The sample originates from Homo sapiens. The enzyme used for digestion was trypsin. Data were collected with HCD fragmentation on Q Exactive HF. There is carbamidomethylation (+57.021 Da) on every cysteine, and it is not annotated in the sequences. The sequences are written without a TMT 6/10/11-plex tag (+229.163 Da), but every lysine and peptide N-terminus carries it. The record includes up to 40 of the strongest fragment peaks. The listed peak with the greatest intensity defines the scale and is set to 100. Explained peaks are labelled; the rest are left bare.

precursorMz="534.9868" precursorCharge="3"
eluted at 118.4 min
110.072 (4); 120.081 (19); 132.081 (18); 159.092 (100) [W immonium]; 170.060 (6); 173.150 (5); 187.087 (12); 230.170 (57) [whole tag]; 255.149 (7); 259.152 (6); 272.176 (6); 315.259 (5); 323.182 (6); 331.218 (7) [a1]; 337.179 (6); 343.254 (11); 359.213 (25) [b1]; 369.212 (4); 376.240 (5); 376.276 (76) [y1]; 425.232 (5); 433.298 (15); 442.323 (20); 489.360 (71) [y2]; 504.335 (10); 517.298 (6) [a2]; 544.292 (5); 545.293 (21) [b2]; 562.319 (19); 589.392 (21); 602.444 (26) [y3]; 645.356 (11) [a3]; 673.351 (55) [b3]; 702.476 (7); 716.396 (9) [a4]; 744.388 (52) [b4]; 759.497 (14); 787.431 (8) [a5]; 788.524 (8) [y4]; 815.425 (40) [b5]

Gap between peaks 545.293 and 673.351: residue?
For a gap of 128.058, the match is glutamine (Q), with residue mass 128.059.

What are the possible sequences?
EWQAAWLLK
ID confidence: 99%

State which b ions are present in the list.
b1, b2, b3, b4 and b5.

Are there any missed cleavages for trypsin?
Zero.

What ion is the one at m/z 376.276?
Assignment for m/z 376.276: y1, i.e. the last residue (K), charge 1+.

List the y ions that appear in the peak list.
y1, y2, y3 and y4.